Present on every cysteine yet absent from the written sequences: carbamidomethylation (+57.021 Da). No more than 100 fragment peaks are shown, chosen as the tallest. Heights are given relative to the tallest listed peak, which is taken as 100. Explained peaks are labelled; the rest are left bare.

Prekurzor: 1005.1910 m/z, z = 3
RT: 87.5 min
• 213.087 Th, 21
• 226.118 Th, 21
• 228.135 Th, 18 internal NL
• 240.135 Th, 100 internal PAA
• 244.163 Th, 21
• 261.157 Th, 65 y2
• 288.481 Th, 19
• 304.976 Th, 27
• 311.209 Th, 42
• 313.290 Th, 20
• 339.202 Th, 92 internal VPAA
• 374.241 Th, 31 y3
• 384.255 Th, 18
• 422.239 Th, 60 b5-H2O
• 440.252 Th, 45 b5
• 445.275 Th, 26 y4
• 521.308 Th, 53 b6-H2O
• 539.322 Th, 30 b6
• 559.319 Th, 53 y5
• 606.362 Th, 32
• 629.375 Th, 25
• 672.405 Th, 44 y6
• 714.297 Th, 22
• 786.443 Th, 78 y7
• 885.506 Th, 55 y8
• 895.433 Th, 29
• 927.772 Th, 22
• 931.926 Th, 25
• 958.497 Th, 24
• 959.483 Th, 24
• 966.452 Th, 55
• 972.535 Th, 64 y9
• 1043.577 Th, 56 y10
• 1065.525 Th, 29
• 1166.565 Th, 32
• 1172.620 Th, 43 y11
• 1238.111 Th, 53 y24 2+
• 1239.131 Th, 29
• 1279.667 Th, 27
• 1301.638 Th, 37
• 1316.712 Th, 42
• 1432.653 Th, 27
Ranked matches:
1. TVPAAVPGITFLSGGQSEEEASVNLNAINK (prob. 90%)
Modifications: none | Chemical formula: C131H213N35O46 | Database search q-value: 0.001 | Neutral mass: 3012.551 Da

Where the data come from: Protease for the digest: trypsin. MS2 spectra: HCD, acquired on Q Exactive HF-X.